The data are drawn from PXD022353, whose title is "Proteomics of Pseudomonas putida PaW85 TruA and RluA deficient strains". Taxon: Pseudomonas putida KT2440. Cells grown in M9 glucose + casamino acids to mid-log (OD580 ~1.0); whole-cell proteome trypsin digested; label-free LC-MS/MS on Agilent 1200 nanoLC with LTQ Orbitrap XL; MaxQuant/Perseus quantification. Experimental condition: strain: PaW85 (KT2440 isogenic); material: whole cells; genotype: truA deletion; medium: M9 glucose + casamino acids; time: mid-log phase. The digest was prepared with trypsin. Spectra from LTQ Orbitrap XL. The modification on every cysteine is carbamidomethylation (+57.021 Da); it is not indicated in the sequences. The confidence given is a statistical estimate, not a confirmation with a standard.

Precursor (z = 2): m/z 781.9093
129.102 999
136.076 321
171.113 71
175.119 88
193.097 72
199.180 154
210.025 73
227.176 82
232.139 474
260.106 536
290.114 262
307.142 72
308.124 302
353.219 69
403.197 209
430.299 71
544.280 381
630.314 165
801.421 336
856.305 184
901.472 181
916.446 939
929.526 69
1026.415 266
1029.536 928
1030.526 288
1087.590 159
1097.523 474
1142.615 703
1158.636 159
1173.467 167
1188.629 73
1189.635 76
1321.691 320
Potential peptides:
1. GYSILLDEQGQAIR (confidence 0.90)
Modifications: none; Bonds covered: 6 of 13; Protein match: Exodeoxyribonuclease 7 large subunit (xseA, Q88P26); Measured neutral mass: 1561.804 Da; Stretches of unproven order: G1-S3, E8-I13
Explained peaks:
mz,ion
175.12,y1
801.42,y7
916.45,y8
1029.54,y9
1142.62,y10
308.12,b3
290.11,b3-H2O
403.20,b4-H2O
193.10,a2
199.18,internal IL-CO
227.18,internal IL
136.08,imm Y
Likely co-fragmented peptide: KLYASASSPLDGLIK [z=2] - y4 430.30, y9 929.53, y12 1158.64, y13 1321.69